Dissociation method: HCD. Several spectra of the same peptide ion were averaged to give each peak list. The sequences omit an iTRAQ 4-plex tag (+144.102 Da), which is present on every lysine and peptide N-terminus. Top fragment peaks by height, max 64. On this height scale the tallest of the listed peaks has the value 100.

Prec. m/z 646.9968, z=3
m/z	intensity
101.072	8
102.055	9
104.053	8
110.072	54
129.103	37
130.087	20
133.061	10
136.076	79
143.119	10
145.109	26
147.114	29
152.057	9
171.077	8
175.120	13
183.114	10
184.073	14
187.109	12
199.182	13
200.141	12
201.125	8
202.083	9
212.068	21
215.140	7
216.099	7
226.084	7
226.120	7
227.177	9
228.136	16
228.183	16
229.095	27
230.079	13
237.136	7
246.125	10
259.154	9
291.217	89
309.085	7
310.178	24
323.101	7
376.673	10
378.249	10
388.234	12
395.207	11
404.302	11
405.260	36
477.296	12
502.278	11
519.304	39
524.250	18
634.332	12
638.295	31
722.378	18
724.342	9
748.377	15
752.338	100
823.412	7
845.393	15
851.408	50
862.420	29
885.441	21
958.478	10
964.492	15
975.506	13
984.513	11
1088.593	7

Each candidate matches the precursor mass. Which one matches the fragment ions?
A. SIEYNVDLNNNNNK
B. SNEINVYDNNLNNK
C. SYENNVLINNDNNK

Option C: SYENNVLINNDNNK. b and y ions with a match: 3 for A, 5 for B and 14 for C.

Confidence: 99%
Peak identities: 291.217 (y1), 405.260 (y2), 519.304 (y3), 634.332 (y4), 748.377 (y5), 862.420 (y6), 975.506 (y7), 1088.593 (y8), 395.207 (b2), 524.250 (b3), 638.295 (b4), 752.338 (b5), 851.408 (b6), 964.492 (b7), 388.234 (y2-NH3), 502.278 (y3-NH3), 845.393 (y6-NH3), 958.478 (y7-NH3), 724.342 (a5), 823.412 (a6), 199.182 (int(LI-CO)), 200.141 (int(IN-CO)), 202.083 (int(ND-CO)), 227.177 (int(LI)), 228.136 (int(IN)), 229.095 (int(NN)), 230.079 (int(ND)), 102.055 (imm E), 136.076 (imm Y), 145.109 (cleaved tag)